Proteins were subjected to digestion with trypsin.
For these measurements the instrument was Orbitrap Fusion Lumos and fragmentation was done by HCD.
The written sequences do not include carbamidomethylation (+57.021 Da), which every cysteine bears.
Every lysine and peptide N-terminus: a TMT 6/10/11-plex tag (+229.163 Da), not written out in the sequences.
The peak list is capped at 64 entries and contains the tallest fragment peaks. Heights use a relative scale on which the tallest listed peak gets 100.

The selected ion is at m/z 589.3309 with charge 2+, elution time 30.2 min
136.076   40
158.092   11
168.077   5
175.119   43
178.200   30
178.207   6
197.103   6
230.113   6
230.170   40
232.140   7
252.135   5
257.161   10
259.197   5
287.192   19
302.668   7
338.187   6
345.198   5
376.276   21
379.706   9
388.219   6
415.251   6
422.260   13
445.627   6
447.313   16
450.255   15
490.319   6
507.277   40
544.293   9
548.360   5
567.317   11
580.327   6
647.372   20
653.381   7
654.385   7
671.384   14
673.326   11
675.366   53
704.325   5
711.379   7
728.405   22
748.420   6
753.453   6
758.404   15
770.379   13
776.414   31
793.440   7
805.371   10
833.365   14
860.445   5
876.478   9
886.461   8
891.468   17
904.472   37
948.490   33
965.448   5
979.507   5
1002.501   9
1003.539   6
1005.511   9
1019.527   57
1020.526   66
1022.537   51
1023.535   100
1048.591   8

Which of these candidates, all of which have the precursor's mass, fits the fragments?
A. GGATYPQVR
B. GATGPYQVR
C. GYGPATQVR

The peptide is GYGPATQVR (C). b and y ions matched in the spectrum: 7 for A, 6 for B and 11 for C.

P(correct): 0.99
Ions assigned: 136.076 (Imm-Y) | 158.092 (y1-NH3) | 175.119 (y1) | 230.170 (cleaved tag) | 257.161 (y2-NH3) | 259.197 (a1) | 287.192 (b1) | 422.260 (a2) | 450.255 (b2) | 507.277 (b3) | 580.327 (parent-H2O++) | 647.372 (a5) | 671.384 (y6) | 675.366 (b5) | 711.379 (y7-NH3) | 728.405 (y7) | 748.420 (a6) | 758.404 (b6-H2O) | 776.414 (b6) | 876.478 (a7) | 886.461 (b7-H2O) | 891.468 (y8) | 904.472 (b7) | 1003.539 (b8)